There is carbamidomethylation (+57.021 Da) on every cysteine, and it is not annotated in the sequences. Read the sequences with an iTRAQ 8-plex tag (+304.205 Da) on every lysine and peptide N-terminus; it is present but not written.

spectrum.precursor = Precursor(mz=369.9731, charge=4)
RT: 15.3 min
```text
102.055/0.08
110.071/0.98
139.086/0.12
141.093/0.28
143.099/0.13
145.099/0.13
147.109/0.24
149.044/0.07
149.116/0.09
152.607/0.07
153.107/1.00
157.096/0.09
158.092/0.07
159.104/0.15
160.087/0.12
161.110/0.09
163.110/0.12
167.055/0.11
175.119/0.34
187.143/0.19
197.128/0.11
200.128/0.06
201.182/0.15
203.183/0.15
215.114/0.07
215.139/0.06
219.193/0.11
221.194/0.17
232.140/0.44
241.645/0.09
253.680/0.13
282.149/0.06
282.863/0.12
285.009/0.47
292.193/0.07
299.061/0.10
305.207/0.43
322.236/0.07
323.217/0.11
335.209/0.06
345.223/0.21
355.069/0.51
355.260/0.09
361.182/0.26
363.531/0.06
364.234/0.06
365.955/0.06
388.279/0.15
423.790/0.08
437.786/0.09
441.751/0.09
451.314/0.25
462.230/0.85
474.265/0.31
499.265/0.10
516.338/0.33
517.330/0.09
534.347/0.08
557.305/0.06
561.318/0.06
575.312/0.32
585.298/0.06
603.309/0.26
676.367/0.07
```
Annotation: y1 at 175.119; y4 at 474.265; y5 at 603.309; b2^2 at 437.786; b2^3 at 292.193; b3^3 at 335.209; y1-17 at 158.092; y5-18 at 585.298; imm. E at 102.055; imm. H at 110.071
Proposed peptide: KHEGLER
Confidence: leaning
Observed mass: 1475.863 Da

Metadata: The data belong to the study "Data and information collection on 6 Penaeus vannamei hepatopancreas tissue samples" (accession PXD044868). Source organism: Penaeus vannamei. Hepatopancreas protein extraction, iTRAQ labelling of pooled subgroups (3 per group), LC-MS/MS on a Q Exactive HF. Sample details: material: hepatopancreas; treatment: white spot syndrome virus infection; time: 12 h post infection. Protease used: trypsin. Instrument used: Q Exactive HF.